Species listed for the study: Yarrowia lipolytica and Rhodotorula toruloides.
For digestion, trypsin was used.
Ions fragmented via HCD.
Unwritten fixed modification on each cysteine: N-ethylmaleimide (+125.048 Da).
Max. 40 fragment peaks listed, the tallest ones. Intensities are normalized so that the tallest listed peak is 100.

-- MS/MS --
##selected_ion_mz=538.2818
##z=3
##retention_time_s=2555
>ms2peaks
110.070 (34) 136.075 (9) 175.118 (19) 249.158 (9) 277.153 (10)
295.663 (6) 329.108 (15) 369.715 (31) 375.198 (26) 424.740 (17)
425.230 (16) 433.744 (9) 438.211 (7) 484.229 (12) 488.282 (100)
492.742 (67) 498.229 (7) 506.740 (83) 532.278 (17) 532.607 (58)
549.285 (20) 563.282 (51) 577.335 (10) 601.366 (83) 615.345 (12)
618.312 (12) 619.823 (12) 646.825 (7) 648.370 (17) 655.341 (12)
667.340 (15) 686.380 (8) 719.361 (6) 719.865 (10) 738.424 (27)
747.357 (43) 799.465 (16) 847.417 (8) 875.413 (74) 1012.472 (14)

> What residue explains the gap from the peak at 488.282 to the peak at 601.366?
Gap of 113.084 observed, consistent with residue mass 113.084 for leucine or isoleucine (L/I).

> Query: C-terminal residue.
Residue: arginine (R).

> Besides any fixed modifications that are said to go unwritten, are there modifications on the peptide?
None.

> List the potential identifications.
FRQWEQHLIAER
Chance of being right: 99%

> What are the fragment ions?
y4+ at 488.282, b7++ at 506.740, y5+ at 601.366, b6+ at 875.413, p-NH3+++ at 532.607, b8++ at 563.282, b5+ at 747.357, H immonium at 110.070, y6++ at 369.715, y6+ at 738.424, y3+ at 375.198, y1+ at 175.118, p-H2O+++ at 532.278, y7-H2O++ at 424.740, y7-NH3++ at 425.230, b7+ at 1012.472, b10++ at 655.341, b9++ at 619.823, b4+ at 618.312, b11++ at 719.865, y7++ at 433.744, a6+ at 847.417, b7-NH3++ at 498.229, b6++ at 438.211, b10-NH3++ at 646.825, a5+ at 719.361

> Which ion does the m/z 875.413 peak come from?
The signal at m/z 875.413 corresponds to b6+, namely the first 6 residues (FRQWEQ), charge 1+.

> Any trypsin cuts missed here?
Missed cleavage count: 1; located after R2.